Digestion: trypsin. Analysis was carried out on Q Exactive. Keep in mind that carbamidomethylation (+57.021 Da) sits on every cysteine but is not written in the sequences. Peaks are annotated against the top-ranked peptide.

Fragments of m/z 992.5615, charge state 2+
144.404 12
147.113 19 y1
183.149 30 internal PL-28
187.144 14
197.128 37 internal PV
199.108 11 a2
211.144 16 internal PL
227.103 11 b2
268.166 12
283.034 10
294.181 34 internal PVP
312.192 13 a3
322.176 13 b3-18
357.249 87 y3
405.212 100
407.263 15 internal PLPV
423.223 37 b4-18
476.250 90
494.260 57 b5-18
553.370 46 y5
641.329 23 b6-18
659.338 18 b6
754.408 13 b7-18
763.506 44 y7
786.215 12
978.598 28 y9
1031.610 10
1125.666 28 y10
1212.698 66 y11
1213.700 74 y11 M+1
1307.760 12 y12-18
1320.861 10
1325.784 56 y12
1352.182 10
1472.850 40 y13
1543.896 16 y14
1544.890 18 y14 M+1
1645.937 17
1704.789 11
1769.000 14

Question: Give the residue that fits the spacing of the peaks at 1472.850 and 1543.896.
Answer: The difference is 71.046, which corresponds to alanine (A), residue mass 71.037.

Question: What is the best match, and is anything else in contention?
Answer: EPLTAFISFTNPLPVPLK (very high, 99%)

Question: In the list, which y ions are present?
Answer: y1, y3, y5, y7, y9, y10, y11, y12, y13 and y14.